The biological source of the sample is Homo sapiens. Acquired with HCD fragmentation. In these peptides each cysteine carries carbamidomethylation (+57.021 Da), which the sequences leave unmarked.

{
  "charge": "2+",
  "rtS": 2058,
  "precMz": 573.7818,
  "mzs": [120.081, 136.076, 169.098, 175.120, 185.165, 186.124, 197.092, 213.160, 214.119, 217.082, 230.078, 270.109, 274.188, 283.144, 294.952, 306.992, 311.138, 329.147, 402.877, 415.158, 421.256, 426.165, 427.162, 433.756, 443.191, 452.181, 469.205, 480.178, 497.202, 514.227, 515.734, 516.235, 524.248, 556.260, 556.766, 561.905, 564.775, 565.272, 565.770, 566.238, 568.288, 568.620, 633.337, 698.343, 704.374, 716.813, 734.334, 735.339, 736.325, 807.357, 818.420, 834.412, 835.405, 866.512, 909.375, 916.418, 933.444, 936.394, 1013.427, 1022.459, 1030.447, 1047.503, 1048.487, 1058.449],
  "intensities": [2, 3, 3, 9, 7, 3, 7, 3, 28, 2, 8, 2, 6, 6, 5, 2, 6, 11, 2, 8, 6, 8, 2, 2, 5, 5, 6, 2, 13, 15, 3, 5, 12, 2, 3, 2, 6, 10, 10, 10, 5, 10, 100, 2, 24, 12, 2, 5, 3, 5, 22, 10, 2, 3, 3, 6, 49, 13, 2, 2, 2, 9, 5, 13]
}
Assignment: VNDNAPDFVR
Certainty: high, 99%
Other contenders: none
PTMs: none | Molecular formula: C49H75N15O17 | Calculated monoisotopic mass: 1145.5465 Da | Bond coverage: 8 of 9 | Protein: Protocadherin beta-7 (PCDHB7, Q9Y5E2) | Location: 235-244 | Precursor neutral mass: 1145.549 Da | Residues the ladder does not order: P6-D7
Peak annotations: 175.120: y1 | 274.188: y2 | 421.256: y3 | 633.337: y5 | 704.374: y6 | 818.420: y7 | 933.444: y8 | 524.248: y9 2+ | 214.119: b2 | 329.147: b3 | 443.191: b4 | 514.227: b5 | 916.418: y8-NH3 | 515.734: y9-NH3 2+ | 197.092: b2-NH3 | 311.138: b3-H2O | 426.165: b4-NH3 | 497.202: b5-NH3 | 186.124: a2 | 564.775: prec-H2O 2+ | 565.272: prec-NH3 2+ | 169.098: int. AP | 230.078: int. ND | 415.158: int. NDNA | 120.081: F immonium | 565.770: prec-NH3 2+ isotope